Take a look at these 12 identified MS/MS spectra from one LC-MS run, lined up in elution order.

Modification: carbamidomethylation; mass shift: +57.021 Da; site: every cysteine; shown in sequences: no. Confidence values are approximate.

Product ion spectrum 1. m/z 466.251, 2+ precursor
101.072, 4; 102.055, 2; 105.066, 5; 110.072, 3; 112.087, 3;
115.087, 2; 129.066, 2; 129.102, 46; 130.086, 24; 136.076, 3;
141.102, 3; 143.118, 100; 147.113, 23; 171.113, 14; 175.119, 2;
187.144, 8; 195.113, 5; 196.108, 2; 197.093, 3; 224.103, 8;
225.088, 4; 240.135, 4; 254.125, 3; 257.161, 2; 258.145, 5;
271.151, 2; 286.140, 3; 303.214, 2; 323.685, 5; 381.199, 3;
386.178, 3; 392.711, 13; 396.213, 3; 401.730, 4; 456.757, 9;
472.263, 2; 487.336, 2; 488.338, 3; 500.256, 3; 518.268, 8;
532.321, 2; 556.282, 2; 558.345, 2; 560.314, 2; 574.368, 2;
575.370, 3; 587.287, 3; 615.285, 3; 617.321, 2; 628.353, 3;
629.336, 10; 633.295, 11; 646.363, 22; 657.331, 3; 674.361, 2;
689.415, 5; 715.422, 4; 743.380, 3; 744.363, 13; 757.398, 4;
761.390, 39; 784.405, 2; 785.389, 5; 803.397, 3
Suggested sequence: GIDNRTQK
Chance of being right: 99%
From protein: Serine/threonine-protein kinase 24 (Stk24, Q99KH8); Organism: Mus musculus
Explained peaks: 101.072: Q immonium | 112.087: R-NH3 immonium | 129.102: y1-H2O | 130.086: y1-NH3 | 143.118: a2 | 147.113: y1 | 171.113: b2 | 257.161: y2-H2O | 258.145: a3 | 271.151: int. NR | 286.140: b3 | 323.685: y5^2 | 381.199: y6^2 | 386.178: int. DNR | 500.256: int. NRTQ | 532.321: y4 | 556.282: b5 | 628.353: y5-H2O | 629.336: y5-NH3 | 646.363: y5 | 657.331: b6 | 743.380: y6-H2O | 744.363: y6-NH3 | 757.398: a7 | 761.390: y6 | 785.389: b7

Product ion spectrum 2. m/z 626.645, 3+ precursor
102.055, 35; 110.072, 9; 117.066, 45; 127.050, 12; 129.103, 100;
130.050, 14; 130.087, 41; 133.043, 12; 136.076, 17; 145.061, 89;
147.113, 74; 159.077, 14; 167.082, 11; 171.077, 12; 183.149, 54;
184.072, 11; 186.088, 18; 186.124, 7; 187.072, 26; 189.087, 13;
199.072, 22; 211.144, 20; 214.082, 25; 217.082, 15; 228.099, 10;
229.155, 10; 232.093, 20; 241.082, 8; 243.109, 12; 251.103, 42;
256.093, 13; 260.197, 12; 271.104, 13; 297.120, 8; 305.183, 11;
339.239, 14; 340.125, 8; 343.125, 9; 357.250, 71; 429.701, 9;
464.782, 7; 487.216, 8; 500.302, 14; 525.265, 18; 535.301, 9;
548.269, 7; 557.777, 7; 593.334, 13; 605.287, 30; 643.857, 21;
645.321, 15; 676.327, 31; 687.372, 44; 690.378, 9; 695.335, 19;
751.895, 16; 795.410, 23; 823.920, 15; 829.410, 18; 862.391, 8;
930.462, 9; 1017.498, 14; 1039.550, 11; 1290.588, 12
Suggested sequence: SGSGSESTGAEERSAKPIK
Chance of being right: 99%
From protein: E3 ubiquitin-protein ligase TRIP12 (Trip12, G5E870); Organism: Mus musculus
Explained peaks: 102.055: E immonium | 117.066: a2 | 127.050: b2-H2O | 129.103: y1-H2O | 130.087: y1-NH3 | 145.061: b2 | 147.113: y1 | 159.077: int. TG | 171.077: int. ST-H2O | 183.149: int. PI-CO | 189.087: int. ST | 199.072: int. SE-H2O | 211.144: int. PI | 214.082: b3-H2O | 217.082: int. SE | 232.093: b3 | 260.197: y2 | 271.104: b4-H2O | 339.239: y3-H2O | 357.250: y3 | 464.782: y8^2 | 593.334: y11^2 | 643.857: y12^2 | 687.372: y13^2 | 751.895: y14^2 | 795.410: y15^2 | 823.920: y16^2

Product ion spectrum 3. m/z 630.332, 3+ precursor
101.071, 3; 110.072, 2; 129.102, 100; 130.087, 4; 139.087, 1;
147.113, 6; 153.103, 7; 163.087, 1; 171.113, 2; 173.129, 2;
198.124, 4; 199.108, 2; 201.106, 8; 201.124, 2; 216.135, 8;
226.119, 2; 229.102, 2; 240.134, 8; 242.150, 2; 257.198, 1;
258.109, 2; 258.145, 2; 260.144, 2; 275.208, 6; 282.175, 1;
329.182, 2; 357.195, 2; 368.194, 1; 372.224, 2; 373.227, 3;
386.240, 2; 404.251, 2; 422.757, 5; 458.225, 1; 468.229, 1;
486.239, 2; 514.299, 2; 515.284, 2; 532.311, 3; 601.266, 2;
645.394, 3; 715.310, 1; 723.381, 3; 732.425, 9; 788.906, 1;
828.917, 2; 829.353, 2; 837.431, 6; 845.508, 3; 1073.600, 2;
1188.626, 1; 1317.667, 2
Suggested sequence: SKPMKEDNNLSLQEKK
Chance of being right: 99%
From protein: Ras GTPase-activating-like protein IQGAP1 (Iqgap1, Q9JKF1); Organism: Mus musculus
Explained peaks: 101.071: Q immonium | 129.102: y1-H2O | 130.087: y1-NH3 | 147.113: y1 | 198.124: b2-H2O | 199.108: b2-NH3 | 216.135: b2 | 257.198: y2-H2O | 258.145: y4-NH3^2 | 275.208: y2 | 329.182: int. SLQ | 357.195: int. KPM | 386.240: y3-H2O | 404.251: y3 | 458.225: int. SLQE | 486.239: int. PMKE | 514.299: y4-H2O | 515.284: y4-NH3 | 532.311: y4 | 601.266: int. PMKED | 645.394: y5 | 715.310: int. PMKEDN | 723.381: y12^2 | 732.425: y6 | 788.906: y13^2 | 828.917: y14-NH3^2 | 837.431: y14^2 | 845.508: y7 | 1073.600: y9 | 1188.626: y10 | 1317.667: y11

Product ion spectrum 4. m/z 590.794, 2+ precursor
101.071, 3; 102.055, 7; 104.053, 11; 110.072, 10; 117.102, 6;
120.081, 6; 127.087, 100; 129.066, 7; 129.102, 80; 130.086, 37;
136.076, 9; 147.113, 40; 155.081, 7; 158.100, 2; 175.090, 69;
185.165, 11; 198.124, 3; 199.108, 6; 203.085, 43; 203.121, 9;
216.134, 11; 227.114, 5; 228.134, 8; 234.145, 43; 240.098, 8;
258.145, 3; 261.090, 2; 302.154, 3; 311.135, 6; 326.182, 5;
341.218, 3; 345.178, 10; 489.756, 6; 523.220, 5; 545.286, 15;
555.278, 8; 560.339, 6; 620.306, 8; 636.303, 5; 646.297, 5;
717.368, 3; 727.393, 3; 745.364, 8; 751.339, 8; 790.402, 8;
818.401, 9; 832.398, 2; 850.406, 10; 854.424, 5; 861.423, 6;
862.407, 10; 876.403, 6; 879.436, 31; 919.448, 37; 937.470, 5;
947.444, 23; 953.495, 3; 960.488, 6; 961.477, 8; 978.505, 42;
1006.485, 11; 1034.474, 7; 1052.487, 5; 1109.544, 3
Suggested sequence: AMVSRLCESK
Chance of being right: 99%
From protein: Mitochondrial intermediate peptidase (Mipep, A6H611); Organism: Mus musculus
Explained peaks: 102.055: E immonium | 104.053: M immonium | 129.102: y1-H2O | 130.086: y1-NH3 | 147.113: y1 | 175.090: a2 | 203.085: b2 | 216.134: y2-H2O | 234.145: y2 | 302.154: b3 | 345.178: y3-H2O | 489.756: y8^2 | 523.220: y4 | 545.286: b5 | 555.278: y9^2 | 636.303: y5 | 790.402: a7 | 818.401: b7 | 861.423: y7-H2O | 862.407: y7-NH3 | 879.436: y7 | 919.448: a8 | 947.444: b8 | 960.488: y8-H2O | 961.477: y8-NH3 | 978.505: y8 | 1006.485: a9 | 1034.474: b9 | 1109.544: y9

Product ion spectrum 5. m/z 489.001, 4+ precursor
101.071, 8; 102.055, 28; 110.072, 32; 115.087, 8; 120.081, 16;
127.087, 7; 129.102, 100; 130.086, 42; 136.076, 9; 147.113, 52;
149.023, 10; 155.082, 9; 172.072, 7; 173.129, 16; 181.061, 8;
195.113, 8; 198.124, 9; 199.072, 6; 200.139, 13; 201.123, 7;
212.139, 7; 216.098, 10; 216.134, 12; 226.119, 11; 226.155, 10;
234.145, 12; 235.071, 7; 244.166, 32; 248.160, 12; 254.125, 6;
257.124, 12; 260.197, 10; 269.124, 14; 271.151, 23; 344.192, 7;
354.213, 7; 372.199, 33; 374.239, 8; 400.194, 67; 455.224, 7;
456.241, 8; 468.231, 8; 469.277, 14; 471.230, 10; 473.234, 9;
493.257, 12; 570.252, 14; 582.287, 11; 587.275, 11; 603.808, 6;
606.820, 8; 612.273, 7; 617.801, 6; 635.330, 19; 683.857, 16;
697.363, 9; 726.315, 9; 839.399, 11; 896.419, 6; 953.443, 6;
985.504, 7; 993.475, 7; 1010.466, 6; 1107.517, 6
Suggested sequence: KSQENPGNLPRNEDNLK
Chance of being right: 99%
From protein: Protein FAM234A (Fam234a, Q8C0Z1); Organism: Mus musculus
Explained peaks: 101.071: Q immonium | 102.055: E immonium | 129.102: y1-H2O | 130.086: y1-NH3 | 147.113: y1 | 198.124: b2-H2O | 216.134: b2 | 260.197: y2 | 269.124: int. NPG | 344.192: b3 | 374.239: y3 | 400.194: int. RNE | 455.224: b4-H2O | 456.241: y12^3 | 473.234: b4 | 493.257: y8^2 | 570.252: b5-NH3 | 587.275: b5 | 606.820: y10^2 | 612.273: int. PRNED | 635.330: y11^2 | 683.857: y12^2 | 726.315: int. PRNEDN | 985.504: y8

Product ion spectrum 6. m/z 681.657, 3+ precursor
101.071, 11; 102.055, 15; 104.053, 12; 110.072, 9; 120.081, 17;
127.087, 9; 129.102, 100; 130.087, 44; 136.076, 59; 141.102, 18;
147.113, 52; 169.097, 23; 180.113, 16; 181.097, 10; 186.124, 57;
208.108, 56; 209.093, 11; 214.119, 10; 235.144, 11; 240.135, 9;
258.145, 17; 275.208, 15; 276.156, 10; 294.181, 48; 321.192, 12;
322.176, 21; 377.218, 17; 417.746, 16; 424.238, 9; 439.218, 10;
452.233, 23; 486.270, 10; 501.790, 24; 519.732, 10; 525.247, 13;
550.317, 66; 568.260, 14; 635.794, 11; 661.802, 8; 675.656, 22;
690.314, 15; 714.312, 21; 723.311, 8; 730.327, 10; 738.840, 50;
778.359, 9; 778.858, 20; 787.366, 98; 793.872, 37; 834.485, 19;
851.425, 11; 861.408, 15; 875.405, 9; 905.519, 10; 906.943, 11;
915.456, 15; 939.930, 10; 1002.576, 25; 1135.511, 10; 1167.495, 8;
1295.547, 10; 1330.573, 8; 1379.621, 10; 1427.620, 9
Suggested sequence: QPLMPPGPGRNEESNYEK
Chance of being right: 90%
From protein: Cell adhesion molecule CEACAM20 (Ceacam20, Q9D2Z1); Organism: Mus musculus
Explained peaks: 101.071: a1 | 102.055: E immonium | 104.053: M immonium | 129.102: y1-H2O | 130.087: y1-NH3 | 136.076: Y immonium | 147.113: y1 | 208.108: b2-H2O | 209.093: b2-NH3 | 258.145: y2-H2O | 276.156: y2 | 321.192: b3-H2O | 322.176: b3-NH3 | 439.218: y3 | 452.233: b4-H2O | 661.802: y11^2 | 675.656: p-H2O^3 | 690.314: y12^2 | 730.327: y13-NH3^2 | 738.840: y13^2 | 778.359: y14-H2O^2 | 778.858: y14-NH3^2 | 787.366: y14^2 | 793.872: b15-H2O^2 | 875.405: b16-H2O^2 | 939.930: b17-H2O^2 | 1379.621: y12

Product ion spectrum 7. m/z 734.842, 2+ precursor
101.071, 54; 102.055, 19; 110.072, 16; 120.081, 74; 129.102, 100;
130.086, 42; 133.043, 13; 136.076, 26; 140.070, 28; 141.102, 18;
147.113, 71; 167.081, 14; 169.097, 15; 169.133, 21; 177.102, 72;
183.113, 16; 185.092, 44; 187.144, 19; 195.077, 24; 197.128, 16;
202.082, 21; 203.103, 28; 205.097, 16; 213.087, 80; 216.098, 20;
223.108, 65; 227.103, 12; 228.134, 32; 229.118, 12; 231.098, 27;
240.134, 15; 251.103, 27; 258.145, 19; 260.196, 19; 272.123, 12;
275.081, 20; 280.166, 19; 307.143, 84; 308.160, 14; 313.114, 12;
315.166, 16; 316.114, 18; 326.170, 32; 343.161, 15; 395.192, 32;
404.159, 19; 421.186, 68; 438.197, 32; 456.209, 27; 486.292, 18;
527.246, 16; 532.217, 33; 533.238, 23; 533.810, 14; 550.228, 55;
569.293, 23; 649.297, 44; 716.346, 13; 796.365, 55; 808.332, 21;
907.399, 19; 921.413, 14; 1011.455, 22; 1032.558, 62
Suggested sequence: ETLNSQFVENCK
Chance of being right: 99%
From protein: Mitochondrial ubiquitin ligase activator of NFKB 1 (Mul1, Q8VCM5); Organism: Mus musculus
Explained peaks: 101.071: Q immonium | 102.055: a1 | 120.081: F immonium | 129.102: y1-H2O | 130.086: y1-NH3 | 133.043: C(cam) immonium | 147.113: y1 | 202.082: int. NS | 203.103: a2 | 213.087: b2-H2O | 216.098: int. SQ | 228.134: int. LN | 229.118: int. VE | 231.098: b2 | 275.081: int. NC | 307.143: y2 | 315.166: int. LNS | 326.170: b3-H2O | 343.161: int. VEN | 404.159: y3-NH3 | 421.186: y3 | 527.246: b5-H2O | 532.217: y4-H2O | 550.228: y4 | 649.297: y5 | 796.365: y6 | 907.399: y7-NH3 | 1011.455: y8

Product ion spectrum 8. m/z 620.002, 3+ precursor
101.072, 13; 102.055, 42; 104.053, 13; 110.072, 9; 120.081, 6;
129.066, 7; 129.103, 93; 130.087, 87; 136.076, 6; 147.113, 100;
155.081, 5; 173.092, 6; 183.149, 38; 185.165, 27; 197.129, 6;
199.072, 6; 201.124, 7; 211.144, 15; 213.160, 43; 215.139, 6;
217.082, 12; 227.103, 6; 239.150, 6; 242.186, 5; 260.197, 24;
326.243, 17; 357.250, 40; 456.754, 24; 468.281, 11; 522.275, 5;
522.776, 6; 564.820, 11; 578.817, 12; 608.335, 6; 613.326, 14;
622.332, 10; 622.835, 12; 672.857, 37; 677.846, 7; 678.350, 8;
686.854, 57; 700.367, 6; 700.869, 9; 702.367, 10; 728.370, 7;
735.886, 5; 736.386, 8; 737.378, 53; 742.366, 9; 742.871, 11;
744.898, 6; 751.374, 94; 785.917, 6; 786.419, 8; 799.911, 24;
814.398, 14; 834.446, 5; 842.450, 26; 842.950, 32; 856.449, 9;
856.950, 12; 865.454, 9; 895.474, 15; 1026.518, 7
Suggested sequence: ATLRRGAGEMLSEEPLK
Chance of being right: 99%
Explained peaks: 101.072: int. GA-CO | 102.055: E immonium | 104.053: M immonium | 129.066: int. GA | 129.103: y1-H2O | 130.087: y1-NH3 | 147.113: y1 | 155.081: b2-H2O | 173.092: b2 | 183.149: int. PL-CO | 197.129: int. TL-H2O | 199.072: int. SE-H2O | 201.124: int. LS | 211.144: int. PL | 215.139: int. TL | 217.082: int. SE | 227.103: int. EP | 242.186: y2-H2O | 260.197: y2 | 357.250: y3 | 456.754: b9^2 | 468.281: y4-H2O | 522.275: b10^2 | 522.776: b10^2 iso1 | 578.817: b11^2 | 613.326: b12-H2O^2 | 622.332: b12^2 | 622.835: b12^2 iso1 | 677.846: b13-H2O^2 | 678.350: b13-H2O^2 iso1 | 686.854: b13^2 | 702.367: y6 | 742.366: b14-H2O^2 | 742.871: b14-H2O^2 iso1 | 751.374: b14^2 | 834.446: y15-H2O^2 | 856.449: b16^2 | 856.950: b16^2 iso1 | 895.474: b9-NH3 | 1026.518: b10-NH3

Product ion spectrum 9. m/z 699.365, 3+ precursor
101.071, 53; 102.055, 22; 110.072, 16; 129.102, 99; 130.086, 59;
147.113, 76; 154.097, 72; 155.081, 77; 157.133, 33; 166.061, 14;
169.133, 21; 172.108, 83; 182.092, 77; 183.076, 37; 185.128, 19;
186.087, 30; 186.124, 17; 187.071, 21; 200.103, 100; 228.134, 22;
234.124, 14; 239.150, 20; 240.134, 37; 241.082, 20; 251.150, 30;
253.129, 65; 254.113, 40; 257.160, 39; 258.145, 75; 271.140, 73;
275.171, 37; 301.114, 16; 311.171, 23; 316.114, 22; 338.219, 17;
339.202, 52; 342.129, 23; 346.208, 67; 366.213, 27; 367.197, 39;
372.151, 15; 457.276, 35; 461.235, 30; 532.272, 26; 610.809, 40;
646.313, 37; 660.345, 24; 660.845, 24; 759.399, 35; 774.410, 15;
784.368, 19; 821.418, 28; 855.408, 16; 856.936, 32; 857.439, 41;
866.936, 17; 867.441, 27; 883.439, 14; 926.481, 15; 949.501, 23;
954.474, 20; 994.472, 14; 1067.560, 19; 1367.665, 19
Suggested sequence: QAALAGNDRNINVLNADAQK
Chance of being right: 99%
From protein: Golgi membrane protein 1 (Golm1, Q91XA2); Organism: Mus musculus
Explained peaks: 101.071: a1 | 129.102: y1-H2O | 130.086: y1-NH3 | 147.113: y1 | 157.133: int. AL-CO | 172.108: a2 | 182.092: b2-H2O | 183.076: b2-NH3 | 185.128: int. AL | 186.087: int. NA | 187.071: int. AD | 200.103: b2 | 228.134: int. NI | 253.129: b3-H2O | 254.113: b3-NH3 | 257.160: y2-H2O | 258.145: y2-NH3 | 271.140: b3 | 275.171: y2 | 301.114: int. NAD | 346.208: y3 | 366.213: b4-H2O | 367.197: b4-NH3 | 372.151: int. NADA | 461.235: y4 | 532.272: y5 | 610.809: b12-H2O^2 | 646.313: y6 | 660.345: b13-H2O^2 | 660.845: b13-H2O^2 iso1 | 759.399: y7 | 821.418: y15^2 | 856.936: y16^2 | 857.439: y16^2 iso1 | 866.936: b17-H2O^2 | 867.441: b17-H2O^2 iso1 | 994.472: b10-NH3

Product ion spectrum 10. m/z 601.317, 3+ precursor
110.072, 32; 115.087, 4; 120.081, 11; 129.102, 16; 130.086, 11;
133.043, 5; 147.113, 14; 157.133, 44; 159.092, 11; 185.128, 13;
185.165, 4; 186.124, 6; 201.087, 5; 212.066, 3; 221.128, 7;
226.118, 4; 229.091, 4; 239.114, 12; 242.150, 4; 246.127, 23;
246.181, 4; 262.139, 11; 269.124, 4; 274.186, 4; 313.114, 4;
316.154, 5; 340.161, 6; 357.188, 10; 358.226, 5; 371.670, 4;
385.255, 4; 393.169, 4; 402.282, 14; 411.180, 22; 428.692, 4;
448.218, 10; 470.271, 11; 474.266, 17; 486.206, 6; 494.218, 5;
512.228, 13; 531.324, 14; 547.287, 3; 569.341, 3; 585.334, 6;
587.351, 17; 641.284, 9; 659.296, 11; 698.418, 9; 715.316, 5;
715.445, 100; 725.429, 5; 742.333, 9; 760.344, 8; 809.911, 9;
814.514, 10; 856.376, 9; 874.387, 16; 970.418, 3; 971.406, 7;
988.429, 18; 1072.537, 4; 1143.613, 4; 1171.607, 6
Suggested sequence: CLHTFTNNVIAERVK
Chance of being right: 99%
Explained peaks: 110.072: H immonium | 120.081: F immonium | 129.102: y1-H2O | 130.086: y1-NH3 | 133.043: a1 | 147.113: y1 | 157.133: int. IA-CO | 185.128: int. IA | 201.087: int. AE | 229.091: int. NN | 239.114: int. HT | 246.127: a2 | 246.181: y2 | 357.188: int. AER | 358.226: y6^2 | 371.670: b6-H2O^2 | 385.255: y3-NH3 | 393.169: b3-H2O | 402.282: y3 | 411.180: b3 | 428.692: b7-H2O^2 | 470.271: int. IAER | 486.206: b8-NH3^2 | 494.218: b4-H2O | 512.228: b4 | 531.324: y4 | 585.334: y5-NH3 | 641.284: b5-H2O | 659.296: b5 | 698.418: y6-NH3 | 715.445: y6 | 742.333: b6-H2O | 760.344: b6 | 814.514: y7 | 856.376: b7-H2O | 874.387: b7 | 970.418: b8-H2O | 971.406: b8-NH3 | 988.429: b8

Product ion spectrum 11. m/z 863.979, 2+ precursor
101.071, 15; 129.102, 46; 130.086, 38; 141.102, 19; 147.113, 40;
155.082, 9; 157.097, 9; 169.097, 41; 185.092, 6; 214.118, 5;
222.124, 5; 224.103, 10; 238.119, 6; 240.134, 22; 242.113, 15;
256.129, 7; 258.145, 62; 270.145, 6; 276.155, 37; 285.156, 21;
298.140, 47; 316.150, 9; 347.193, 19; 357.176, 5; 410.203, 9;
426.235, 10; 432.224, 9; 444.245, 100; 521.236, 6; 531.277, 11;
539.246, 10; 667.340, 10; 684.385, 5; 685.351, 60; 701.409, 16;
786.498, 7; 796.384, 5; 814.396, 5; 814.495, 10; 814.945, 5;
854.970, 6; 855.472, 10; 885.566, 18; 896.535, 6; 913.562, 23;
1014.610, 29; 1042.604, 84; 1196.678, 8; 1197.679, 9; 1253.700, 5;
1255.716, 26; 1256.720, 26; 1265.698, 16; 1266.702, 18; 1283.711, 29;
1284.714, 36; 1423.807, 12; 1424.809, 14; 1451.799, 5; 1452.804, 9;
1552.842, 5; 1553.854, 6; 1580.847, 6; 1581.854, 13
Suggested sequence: VGQFIRLVEPGSPAEK
Chance of being right: 99%
Explained peaks: 101.071: Q immonium | 129.102: a2 | 130.086: y1-NH3 | 141.102: int. PA-CO | 147.113: y1 | 155.082: int. PG | 157.097: b2 | 169.097: int. PA | 185.092: int. SP | 224.103: int. PGS-H2O | 238.119: int. SPA-H2O | 242.113: int. PGS | 256.129: int. SPA | 258.145: y2-H2O | 276.155: y2 | 285.156: b3 | 298.140: int. PAE | 347.193: y3 | 410.203: int. PGSPA | 426.235: y4-H2O | 432.224: b4 | 444.245: y4 | 531.277: y5 | 539.246: int. PGSPAE | 667.340: y7-H2O | 684.385: b6-NH3 | 685.351: y7 | 701.409: b6 | 786.498: a7 | 796.384: y8-H2O | 814.396: y8 | 814.495: b7 | 854.970: p-H2O^2 | 855.472: p-NH3^2 | 885.566: a8 | 896.535: b8-NH3 | 913.562: b8 | 1014.610: a9 | 1042.604: b9 | 1196.678: b11 | 1197.679: b11 iso1 | 1255.716: a12 | 1256.720: a12 iso1 | 1265.698: b12-H2O | 1266.702: b12-H2O iso1 | 1283.711: b12 | 1284.714: b12 iso1 | 1423.807: a14 | 1424.809: a14 iso1 | 1451.799: b14 | 1452.804: b14 iso1 | 1552.842: y14-H2O | 1553.854: y14-H2O iso1 | 1580.847: b15

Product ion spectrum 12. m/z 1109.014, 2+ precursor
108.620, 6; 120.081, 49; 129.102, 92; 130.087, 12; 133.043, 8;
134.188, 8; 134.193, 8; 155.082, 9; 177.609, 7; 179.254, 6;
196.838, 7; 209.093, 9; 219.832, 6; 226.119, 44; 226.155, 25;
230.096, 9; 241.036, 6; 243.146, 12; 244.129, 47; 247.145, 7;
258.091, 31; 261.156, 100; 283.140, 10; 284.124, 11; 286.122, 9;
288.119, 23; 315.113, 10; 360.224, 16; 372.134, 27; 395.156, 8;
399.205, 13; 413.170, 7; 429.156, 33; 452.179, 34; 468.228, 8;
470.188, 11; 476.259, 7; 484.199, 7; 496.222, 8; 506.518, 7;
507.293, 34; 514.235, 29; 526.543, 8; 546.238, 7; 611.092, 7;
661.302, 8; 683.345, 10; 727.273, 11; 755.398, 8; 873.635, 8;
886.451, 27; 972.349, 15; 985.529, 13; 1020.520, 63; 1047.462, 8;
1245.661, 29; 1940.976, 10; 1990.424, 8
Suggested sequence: [Gln->pyro-Glu]-QATEGPCNMPKPGMLDFVNK
Chance of being right: 90%
From protein: Enoyl-CoA delta isomerase 2 (Eci2, Q9WUR2); Organism: Mus musculus
Explained peaks: 120.081: F immonium | 129.102: y1-H2O | 130.087: y1-NH3 | 133.043: C(cam) immonium | 155.082: a2 | 226.155: int. PK | 230.096: int. PC-CO | 243.146: y2-H2O | 244.129: y2-NH3 | 247.145: int. FV | 258.091: int. PC | 261.156: y2 | 284.124: b3 | 286.122: int. PGM | 288.119: int. TEG | 315.113: int. GPC | 360.224: y3 | 372.134: int. PCN | 395.156: b4-H2O | 399.205: int. PGML | 413.170: b4 | 429.156: int. GPCN | 452.179: b5-H2O | 470.188: b5 | 507.293: y4 | 514.235: int. PGMLD | 661.302: int. PGMLDF | 727.273: b7 | 972.349: b9 | 1020.520: y9 | 1245.661: y11

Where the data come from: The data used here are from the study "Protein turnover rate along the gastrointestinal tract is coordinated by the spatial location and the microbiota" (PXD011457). The sample originates from Mus musculus. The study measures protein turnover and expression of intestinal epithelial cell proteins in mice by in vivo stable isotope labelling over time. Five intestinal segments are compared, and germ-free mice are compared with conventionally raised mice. Experimental condition: fraction: SAX fraction pH 11. The digesting enzyme was trypsin. The data were collected using HCD fragmentation.